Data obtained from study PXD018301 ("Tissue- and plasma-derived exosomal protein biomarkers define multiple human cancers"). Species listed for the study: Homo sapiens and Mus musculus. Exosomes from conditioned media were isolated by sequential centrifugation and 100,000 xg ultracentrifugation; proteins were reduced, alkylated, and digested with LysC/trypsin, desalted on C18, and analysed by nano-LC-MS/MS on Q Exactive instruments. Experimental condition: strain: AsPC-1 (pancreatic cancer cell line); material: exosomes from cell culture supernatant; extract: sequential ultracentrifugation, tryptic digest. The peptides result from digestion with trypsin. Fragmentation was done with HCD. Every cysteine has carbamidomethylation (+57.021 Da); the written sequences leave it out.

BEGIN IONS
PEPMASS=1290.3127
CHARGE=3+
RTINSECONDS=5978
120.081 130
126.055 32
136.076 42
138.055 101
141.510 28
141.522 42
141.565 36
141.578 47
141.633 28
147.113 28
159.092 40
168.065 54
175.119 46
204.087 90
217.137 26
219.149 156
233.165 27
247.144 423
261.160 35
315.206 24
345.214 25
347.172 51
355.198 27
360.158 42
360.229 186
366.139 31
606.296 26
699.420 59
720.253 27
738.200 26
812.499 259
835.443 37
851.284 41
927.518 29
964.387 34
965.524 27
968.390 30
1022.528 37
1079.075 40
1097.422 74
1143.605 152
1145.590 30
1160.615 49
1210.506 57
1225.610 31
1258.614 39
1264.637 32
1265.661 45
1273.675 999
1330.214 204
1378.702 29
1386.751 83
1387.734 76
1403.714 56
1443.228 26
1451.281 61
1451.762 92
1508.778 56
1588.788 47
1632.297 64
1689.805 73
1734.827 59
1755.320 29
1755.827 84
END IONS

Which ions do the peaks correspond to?
175.119: y1
699.420: y6
812.499: y7
927.518: y8
1143.605: y10
1258.614: y11
835.443: y15(2+)
965.524: y17(2+)
1022.528: y18(2+)
1079.075: y19(2+)
1160.615: y20(2+)
1273.675: y22(2+)
1330.214: y23(2+)
1386.751: y24(2+)
1451.281: y25(2+)
1508.778: y26(2+)
1588.788: y27(2+)
1632.297: y28(2+)
1689.805: y29(2+)
1755.320: y30(2+)
247.144: b2
360.229: b3
606.296: b5
968.390: b8
1097.422: b9
1210.506: b10
1264.637: y22-H2O(2+)
219.149: a2
233.165: internal FI-CO
261.160: internal FI
360.158: internal IMD
120.081: imm F
136.076: imm Y
1755.827: y30(2+) M+1

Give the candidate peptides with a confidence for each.
VFIMDSCDELIPEYLNFIRGVVDSEDLPLNISR
Estimated confidence: high, 99%
Other candidates: -